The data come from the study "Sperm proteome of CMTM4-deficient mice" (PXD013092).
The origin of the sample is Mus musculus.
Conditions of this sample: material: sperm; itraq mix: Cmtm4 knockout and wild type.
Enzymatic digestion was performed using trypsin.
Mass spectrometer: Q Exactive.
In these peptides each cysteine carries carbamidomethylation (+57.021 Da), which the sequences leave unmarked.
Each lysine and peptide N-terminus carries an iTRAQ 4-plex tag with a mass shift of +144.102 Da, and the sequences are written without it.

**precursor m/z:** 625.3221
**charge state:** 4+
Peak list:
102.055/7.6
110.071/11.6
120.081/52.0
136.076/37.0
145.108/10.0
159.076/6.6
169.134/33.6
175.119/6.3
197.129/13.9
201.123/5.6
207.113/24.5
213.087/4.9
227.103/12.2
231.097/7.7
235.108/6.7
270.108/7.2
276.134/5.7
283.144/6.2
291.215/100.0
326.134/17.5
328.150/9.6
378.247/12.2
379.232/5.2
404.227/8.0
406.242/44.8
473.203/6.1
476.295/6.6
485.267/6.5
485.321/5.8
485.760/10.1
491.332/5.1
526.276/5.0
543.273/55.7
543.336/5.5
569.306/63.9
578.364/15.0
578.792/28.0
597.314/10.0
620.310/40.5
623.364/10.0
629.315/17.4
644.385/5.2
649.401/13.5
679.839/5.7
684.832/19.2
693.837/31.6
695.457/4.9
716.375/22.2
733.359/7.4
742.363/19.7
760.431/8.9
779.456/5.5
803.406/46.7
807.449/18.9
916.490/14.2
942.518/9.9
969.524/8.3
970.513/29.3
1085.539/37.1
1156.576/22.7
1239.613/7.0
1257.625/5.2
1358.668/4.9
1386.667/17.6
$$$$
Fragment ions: 102.055 = immonium E, 120.081 = immonium F, 136.076 = immonium Y, 145.108 = intact tag, 169.134 = int. PV-CO, 197.129 = int. PV, 201.123 = int. IS, 207.113 = int. SF-CO, 213.087 = int. ET-H2O, 227.103 = int. EP, 231.097 = int. ET, 235.108 = int. SF, 291.215 = y1, 328.150 = int. TEP, 404.227 = b5^2+, 406.242 = y2, 485.760 = b6^2+, 543.273 = b7^2+, 543.336 = b3, 569.306 = y3, 578.792 = b8^2+, 620.310 = b9-H2O^2+, 629.315 = b9^2+, 644.385 = b4, 684.832 = b10-H2O^2+, 693.837 = b10^2+, 716.375 = y4, 733.359 = b11-H2O^2+, 742.363 = b11^2+, 779.456 = a5, 803.406 = y5, 807.449 = b5, 916.490 = y6, 942.518 = a6, 970.513 = b6, 1085.539 = b7, 1156.576 = b8, 1239.613 = b9-H2O, 1257.625 = b9, 1358.668 = a10, 1386.667 = b10
Candidates:
#1 RLETYYN(deam)ATEPVISFYDK: confident, 99%
Mods: deamidation on N7
Precursor mass error: -1.1 ppm
Bond coverage: 15 of 17
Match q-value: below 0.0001
Source protein: Adenylate kinase isoenzyme 1 (Ak1, Q9R0Y5)
Protein positions: 149-166
Species: Mus musculus
Observed mass: 2497.259 Da